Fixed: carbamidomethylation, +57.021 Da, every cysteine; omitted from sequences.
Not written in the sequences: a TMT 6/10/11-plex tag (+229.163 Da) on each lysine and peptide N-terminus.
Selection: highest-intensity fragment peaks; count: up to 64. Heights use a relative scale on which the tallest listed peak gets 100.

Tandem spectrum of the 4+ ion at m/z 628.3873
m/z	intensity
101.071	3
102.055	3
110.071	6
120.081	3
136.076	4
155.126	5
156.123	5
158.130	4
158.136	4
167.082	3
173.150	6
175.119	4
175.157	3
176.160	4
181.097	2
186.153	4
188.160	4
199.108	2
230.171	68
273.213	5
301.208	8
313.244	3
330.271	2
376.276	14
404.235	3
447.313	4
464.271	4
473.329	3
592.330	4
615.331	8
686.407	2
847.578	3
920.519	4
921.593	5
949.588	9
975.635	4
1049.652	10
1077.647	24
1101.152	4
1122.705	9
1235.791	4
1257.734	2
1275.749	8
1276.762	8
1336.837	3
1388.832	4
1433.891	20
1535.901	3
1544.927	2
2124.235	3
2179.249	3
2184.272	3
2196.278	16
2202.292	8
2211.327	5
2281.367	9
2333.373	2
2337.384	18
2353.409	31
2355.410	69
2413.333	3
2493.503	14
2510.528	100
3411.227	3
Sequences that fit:
* AYQKQPTIFQNKK: 0.99
Mods: only the fixed ones; Elemental formula: C105[13C]16H196N24[15N]4O28; Precursor mass error: +0.4 ppm; Intensity explained: 55%; Backbone bonds with an ion: 11 of 12; Protein match: Small ribosomal subunit protein uS17 (RPS11, P62280); Residues: 9-21
Labelled peaks: 101.071 is imm(Q), 120.081 is imm(F), 136.076 is imm(Y), 230.171 is cleaved tag, 273.213 is a(1), 301.208 is b(1), 376.276 is y(1), 464.271 is b(2), 592.330 is b(3), 686.407 is b(8)-17^2+, 847.578 is y(3), 921.593 is a(4), 949.588 is b(4), 975.635 is y(4), 1049.652 is a(5), 1077.647 is b(5), 1122.705 is y(5), 1235.791 is y(6), 1257.734 is b(7)-18, 1275.749 is b(7), 1276.762 is b(7) isotope, 1336.837 is y(7), 1388.832 is b(8), 1433.891 is y(8), 1535.901 is b(9), 1544.927 is y(9)-17, 2510.528 is parent

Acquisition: The sample originates from Homo sapiens. Recorded for this sample: strain: iPSC line with NKX2-1 GFP and SFTPC tdTomato reporters; material: iPSC-derived alveolar epithelial type 2 cells; genotype: doxycycline-inducible KRAS G12D in AAVS1; extract: phosphopeptide enrichment; tmt mix: doxycycline vs vehicle. Digest: trypsin. The spectra were recorded on Q Exactive HF-X. Peaks come from MaxQuant's processed lists, in which most multiply charged fragments are given as 1+.